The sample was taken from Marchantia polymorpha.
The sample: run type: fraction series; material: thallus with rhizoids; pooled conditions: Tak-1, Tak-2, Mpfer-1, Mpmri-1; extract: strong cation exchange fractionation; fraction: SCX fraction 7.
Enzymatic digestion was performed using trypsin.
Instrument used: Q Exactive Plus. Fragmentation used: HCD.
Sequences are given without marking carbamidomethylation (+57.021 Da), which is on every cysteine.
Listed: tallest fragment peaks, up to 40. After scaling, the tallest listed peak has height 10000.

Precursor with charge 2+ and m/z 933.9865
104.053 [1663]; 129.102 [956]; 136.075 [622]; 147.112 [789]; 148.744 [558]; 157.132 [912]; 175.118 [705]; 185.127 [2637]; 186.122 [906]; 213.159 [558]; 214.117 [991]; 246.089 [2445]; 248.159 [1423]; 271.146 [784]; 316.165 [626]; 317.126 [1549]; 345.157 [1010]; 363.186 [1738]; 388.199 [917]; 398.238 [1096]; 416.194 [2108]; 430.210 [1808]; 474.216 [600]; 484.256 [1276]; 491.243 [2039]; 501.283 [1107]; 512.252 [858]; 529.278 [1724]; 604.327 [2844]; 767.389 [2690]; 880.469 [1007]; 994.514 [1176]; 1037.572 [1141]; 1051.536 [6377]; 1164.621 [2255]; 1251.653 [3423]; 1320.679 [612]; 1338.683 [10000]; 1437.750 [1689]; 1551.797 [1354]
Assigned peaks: {"y1": 147.112, "y2": 248.159, "y3": 363.186, "y4": 491.243, "y5": 604.327, "y6": 767.389, "y7": 880.469, "y8": 994.514, "y9": 1051.536, "y10": 1164.621, "y11": 1251.653, "y12": 1338.683, "y13": 1437.750, "y14": 1551.797, "b2": 185.127, "b3": 316.165, "b4": 430.210, "b5": 529.278, "y1-18": 129.102, "y4-17": 474.216, "y12-18": 1320.679, "b5-17": 512.252, "a2": 157.132, "a5": 501.283, "int NV-28": 186.122, "int NV": 214.117, "int MN": 246.089, "int AMN": 317.126, "int MNV": 345.157, "int LGNL": 398.238, "int AMNV": 416.194, "M immonium": 104.053, "Y immonium": 136.075}
Matches:
1. IAMNVSSLGNLYLQDTK	firm
Modifications: none | Formula: C81H135N21O27S | Mass error: +1.5 ppm | Backbone bonds with an ion: 15 of 16 | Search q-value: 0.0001 | Order not shown by the fragments: I1-A2